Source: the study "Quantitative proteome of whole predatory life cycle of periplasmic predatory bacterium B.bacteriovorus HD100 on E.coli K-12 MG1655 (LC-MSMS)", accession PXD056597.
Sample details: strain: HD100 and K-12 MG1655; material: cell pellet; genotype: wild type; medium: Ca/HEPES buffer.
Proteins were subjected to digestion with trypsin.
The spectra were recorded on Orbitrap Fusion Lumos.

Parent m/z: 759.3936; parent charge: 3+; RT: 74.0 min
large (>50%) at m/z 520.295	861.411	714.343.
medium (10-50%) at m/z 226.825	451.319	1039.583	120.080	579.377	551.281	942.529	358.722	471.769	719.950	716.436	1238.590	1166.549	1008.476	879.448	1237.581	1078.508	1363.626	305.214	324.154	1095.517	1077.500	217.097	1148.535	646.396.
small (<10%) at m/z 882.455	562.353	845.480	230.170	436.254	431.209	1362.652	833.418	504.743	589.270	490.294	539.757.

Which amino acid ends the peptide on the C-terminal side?
Lysine, written K.

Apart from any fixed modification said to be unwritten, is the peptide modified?
Yes, report a TMTpro tag on the N-terminus and a TMTpro tag on K14.

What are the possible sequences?
* [TMTpro]-MDYFFSAAPPEHQK[TMTpro] - 0.99

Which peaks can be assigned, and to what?
imm F 120.08 | whole tag 305.21 | int. PPE 324.15 | y3^2+ 358.72 | b1 436.25 | y1 451.32 | y5^2+ 471.77 | y6^2+ 520.30 | b2 551.28 | y2-NH3 562.35 | y2 579.38 | int. PPEHQ 589.27 | b3 714.34 | y3 716.44 | a4 833.42 | y4 845.48 | b4 861.41 | y5 942.53 | b5 1008.48 | y6 1039.58 | b6-H2O 1077.50 | b6-H2O isotope 1078.51 | b6 1095.52 | b7-H2O 1148.54 | b7 1166.55 | b8 1237.58 | b8 isotope 1238.59

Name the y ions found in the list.
y1, y2, y3, y4, y5 and y6.

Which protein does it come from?
Putative membrane protein (Bd2878, Q6MJA3), residues 29 to 42.

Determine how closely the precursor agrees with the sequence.
Since the calculated m/z is 759.3937, the error works out to -0.1 ppm.